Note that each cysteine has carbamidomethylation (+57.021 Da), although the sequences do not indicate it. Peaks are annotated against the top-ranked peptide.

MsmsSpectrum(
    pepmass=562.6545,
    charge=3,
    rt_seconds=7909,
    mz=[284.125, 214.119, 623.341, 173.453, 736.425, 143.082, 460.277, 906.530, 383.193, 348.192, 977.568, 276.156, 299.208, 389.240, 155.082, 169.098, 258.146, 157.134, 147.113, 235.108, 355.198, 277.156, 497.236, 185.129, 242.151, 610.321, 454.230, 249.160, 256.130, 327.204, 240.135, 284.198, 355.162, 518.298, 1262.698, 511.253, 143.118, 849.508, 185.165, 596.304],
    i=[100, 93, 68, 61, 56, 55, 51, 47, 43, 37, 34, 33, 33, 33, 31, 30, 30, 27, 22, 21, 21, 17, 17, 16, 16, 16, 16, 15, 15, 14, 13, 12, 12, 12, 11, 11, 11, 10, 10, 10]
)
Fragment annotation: 147.11: y1 +K; 276.16: y2 +E; 389.24: y3 +L; 460.28: y4 +A; 623.34: y5 +Y; 736.43: y6 +L; 849.51: y7 +L; 906.53: y8 +G; 977.57: y9 +A; 1262.70: y12 +GEV; 143.08: b2 +AA; 214.12: b3 +A; 327.20: b4 +I; 610.32: b7 +PGE; 258.15: y2-H2O; 299.21: a4; 155.08: PG internal; 157.13: AI-CO internal; 185.13: AI internal; 235.11: YA internal; 242.15: AGL internal; 249.16: LY-CO internal; 277.16: LY internal; 284.13: PGE internal; 284.20: GLL internal; 348.19: LYA internal; 383.19: PGEV internal; 454.23: PGEVA internal; 511.25: PGEVAG internal
Peptide call: AAAIPGEVAGLLYALEK, almost certain
Modified residues: none
Backbone bonds with an ion: 14 of 16
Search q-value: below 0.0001
Protein match: Glutathione hydrolase proenzyme (ggt, D5REI2)
Residues: 154-170
Measured neutral mass: 1684.942 Da
Order not shown by the fragments: G6-E7

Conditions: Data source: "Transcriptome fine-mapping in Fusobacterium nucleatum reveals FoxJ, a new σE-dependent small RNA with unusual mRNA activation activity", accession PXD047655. The sample was sourced from Fusobacterium nucleatum subsp. nucleatum ATCC 23726. Experimental condition: strain: ATCC 23726; material: cells; genome: NZ_CP028109.1. Protein cleavage by trypsin. Spectra were acquired by HCD fragmentation; the instrument was Orbitrap Fusion.